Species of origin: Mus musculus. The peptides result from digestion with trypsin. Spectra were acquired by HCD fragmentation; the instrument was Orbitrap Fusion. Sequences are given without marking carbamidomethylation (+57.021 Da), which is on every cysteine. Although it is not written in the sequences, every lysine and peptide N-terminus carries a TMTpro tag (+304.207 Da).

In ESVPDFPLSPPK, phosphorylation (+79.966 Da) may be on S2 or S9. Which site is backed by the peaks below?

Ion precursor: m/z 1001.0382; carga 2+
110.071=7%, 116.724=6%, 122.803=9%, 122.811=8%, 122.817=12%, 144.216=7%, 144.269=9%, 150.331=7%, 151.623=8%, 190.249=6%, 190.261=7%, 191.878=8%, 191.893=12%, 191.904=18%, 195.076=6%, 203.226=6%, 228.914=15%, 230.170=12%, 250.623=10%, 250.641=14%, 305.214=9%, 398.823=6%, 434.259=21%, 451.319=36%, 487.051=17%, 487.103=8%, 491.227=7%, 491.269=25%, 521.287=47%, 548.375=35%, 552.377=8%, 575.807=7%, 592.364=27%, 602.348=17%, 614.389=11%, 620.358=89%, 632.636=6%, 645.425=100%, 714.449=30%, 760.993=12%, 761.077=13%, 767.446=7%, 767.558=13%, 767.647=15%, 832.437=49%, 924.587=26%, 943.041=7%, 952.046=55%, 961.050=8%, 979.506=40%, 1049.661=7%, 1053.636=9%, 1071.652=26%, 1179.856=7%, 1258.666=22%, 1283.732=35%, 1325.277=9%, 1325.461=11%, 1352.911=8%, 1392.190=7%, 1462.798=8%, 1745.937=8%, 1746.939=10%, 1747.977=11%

Ion evidence (b2 at 521.287, b3 at 620.358 and b5 at 832.437) fits S9, not S2. The modification resides on S9; written in full, ESVPDFPLS(+79.97)PPK.

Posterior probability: 0.99
Interpreted peaks: 305.214 is cleaved tag, 434.259 is b1, 451.319 is y1, 521.287 is b2, 548.375 is y2, 592.364 is a3, 602.348 is b3-H2O, 620.358 is b3, 645.425 is y3, 714.449 is y4-H3PO4, 832.437 is b5, 924.587 is y6-H3PO4, 952.046 is prec-H3PO4++, 979.506 is b6, 1071.652 is y7-H3PO4, 1258.666 is b9-H3PO4, 1283.732 is y9-H3PO4